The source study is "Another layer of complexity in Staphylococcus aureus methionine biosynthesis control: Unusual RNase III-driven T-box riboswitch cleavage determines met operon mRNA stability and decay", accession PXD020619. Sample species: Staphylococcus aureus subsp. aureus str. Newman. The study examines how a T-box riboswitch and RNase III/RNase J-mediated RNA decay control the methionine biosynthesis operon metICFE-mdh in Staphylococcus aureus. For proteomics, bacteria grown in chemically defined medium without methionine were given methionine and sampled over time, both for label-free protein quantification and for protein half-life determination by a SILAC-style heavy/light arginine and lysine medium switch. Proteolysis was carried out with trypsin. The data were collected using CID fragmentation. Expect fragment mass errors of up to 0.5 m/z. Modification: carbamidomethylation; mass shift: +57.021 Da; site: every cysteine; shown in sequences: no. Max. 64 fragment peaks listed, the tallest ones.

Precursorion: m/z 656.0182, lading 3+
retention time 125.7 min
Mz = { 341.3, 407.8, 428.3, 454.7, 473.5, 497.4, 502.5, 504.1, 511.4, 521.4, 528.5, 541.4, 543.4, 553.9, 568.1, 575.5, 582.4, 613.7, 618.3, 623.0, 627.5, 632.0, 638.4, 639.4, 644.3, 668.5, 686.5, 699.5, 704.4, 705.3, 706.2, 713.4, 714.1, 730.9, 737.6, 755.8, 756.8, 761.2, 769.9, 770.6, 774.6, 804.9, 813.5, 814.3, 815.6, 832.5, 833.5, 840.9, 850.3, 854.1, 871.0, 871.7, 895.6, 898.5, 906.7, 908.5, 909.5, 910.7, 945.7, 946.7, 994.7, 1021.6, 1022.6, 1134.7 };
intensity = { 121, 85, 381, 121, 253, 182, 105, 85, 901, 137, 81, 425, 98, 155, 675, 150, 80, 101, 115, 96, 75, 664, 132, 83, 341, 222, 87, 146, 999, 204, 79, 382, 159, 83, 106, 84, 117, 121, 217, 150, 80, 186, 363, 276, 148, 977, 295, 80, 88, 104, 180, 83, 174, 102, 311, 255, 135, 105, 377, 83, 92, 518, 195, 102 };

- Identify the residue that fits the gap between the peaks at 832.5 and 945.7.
  The interval measures 113.2 and matches leucine or isoleucine (L/I), residue mass 113.1.

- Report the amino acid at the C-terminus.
  Lysine (K).

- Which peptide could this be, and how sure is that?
  VQHLTAEEIIQYISDAK(+8)
Chance of being right: 99%

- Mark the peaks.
  y3 = 341.3, y4 = 428.3, y8^2 = 473.5, b9-H2O^2 = 502.5, b9^2 = 511.4, y5 = 541.4, b10^2 = 568.1, b11^2 = 632.0, y6 = 704.4, y6+i = 705.3, b12^2 = 713.4, b13^2 = 769.9, b14^2 = 813.5, y7 = 832.5, y7+i = 833.5, b15^2 = 871.0, b16^2 = 906.7, b8 = 908.5, b8+i = 909.5, y8 = 945.7, y8+i = 946.7, b9 = 1021.6, b9+i = 1022.6, b10 = 1134.7

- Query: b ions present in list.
  b8, b9, b10, b11, b12, b13, b14, b15 and b16.